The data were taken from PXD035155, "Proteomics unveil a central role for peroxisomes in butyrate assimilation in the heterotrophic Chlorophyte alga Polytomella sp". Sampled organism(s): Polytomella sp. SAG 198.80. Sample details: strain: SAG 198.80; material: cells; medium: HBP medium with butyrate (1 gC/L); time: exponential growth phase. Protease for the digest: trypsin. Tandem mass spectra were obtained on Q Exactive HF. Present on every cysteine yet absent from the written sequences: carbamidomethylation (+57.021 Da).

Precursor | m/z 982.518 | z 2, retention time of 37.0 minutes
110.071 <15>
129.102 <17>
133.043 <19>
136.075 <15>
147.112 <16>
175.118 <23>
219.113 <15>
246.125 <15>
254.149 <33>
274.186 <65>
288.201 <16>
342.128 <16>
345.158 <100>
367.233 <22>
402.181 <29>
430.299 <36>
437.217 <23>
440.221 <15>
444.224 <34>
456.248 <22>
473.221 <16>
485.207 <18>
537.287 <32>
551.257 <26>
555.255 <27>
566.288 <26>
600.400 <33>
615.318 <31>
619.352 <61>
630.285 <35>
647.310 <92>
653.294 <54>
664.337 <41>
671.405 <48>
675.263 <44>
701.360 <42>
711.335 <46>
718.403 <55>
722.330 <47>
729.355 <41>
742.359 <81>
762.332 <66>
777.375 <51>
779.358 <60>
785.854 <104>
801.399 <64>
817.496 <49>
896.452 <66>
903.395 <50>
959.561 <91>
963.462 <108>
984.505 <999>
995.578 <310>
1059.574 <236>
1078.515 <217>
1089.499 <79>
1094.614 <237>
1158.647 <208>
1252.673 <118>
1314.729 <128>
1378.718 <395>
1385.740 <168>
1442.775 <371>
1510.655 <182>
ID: IACIGAGYVGGPTM[+15.9949]AVVALK
Certainty: 90%
Modifications: oxidation on M14; Elemental formula: C87H146N22O25S2; Intensity explained: 26%; Bonds covered: 7 of 19; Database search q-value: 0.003; Protein match: UDP-glucose 6-dehydrogenase (PPAR00522_LOCUS13861, A0A7S0YIZ8); Protein positions: 3-22
Peak identities: y1-H2O = 129.102 | imm(C(cam)) = 133.043 | imm(Y) = 136.075 | y1 = 147.112 | b3 = 345.158 | y4 = 430.299 | b4-H2O = 440.221 | y6 = 600.400 | y11-CH4SO = 995.578 | y11 = 1059.574 | y12 = 1158.647 | y14-CH4SO = 1314.729 | y14 = 1378.718